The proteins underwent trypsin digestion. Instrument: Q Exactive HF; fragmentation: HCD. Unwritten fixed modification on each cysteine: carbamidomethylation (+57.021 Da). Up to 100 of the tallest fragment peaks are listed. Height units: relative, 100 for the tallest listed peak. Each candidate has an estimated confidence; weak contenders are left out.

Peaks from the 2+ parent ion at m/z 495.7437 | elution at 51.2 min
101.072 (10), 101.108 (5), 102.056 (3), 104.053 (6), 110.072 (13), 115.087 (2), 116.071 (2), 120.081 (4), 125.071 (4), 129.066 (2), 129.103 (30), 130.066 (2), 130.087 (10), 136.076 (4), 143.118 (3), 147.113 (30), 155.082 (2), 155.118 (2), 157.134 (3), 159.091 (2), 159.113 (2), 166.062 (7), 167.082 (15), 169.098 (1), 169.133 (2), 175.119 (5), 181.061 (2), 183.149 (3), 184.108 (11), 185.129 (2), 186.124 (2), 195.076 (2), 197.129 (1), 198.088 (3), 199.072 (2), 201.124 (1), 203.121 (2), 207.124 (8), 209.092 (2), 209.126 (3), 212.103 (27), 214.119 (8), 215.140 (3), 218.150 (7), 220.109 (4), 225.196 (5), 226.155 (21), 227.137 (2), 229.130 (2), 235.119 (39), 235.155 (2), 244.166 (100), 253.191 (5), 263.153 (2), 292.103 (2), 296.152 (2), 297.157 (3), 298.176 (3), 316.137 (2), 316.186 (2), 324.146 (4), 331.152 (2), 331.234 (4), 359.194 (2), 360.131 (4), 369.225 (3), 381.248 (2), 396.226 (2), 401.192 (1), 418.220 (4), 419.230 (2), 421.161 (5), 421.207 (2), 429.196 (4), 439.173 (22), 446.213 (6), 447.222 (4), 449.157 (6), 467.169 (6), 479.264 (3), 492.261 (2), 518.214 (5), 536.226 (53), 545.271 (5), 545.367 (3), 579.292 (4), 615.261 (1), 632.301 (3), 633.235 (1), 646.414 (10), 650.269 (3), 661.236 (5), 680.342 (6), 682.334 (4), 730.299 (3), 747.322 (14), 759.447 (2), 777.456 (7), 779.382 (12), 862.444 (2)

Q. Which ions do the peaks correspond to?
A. y2 at 244.17, PHWD internal at 536.23, y1-H2O at 129.10, y1 at 147.11, b2 at 212.10, HWD internal at 439.17, y2-H2O at 226.16, b6 at 747.32, imm. H at 110.07, y6 at 779.38, a2 at 184.11, y1-NH3 at 130.09, b4 at 446.21, y4 at 545.27, imm. K at 101.11, y5 at 682.33, y7++ at 447.22, a4 at 418.22, b4-NH3 at 429.20, b6-NH3 at 730.30, b5 at 632.30, y2-NH3 at 227.14, b2-NH3 at 195.08, y3 at 359.19, imm. W at 159.09, b5-NH3 at 615.26

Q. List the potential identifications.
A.
#1 PNPHWDPK - near certain

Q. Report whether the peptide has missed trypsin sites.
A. Missed sites: 0.

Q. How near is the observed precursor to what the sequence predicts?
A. A theoretical m/z of 495.7432 puts the error at +0.9 ppm.

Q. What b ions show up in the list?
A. b2, b4, b5 and b6.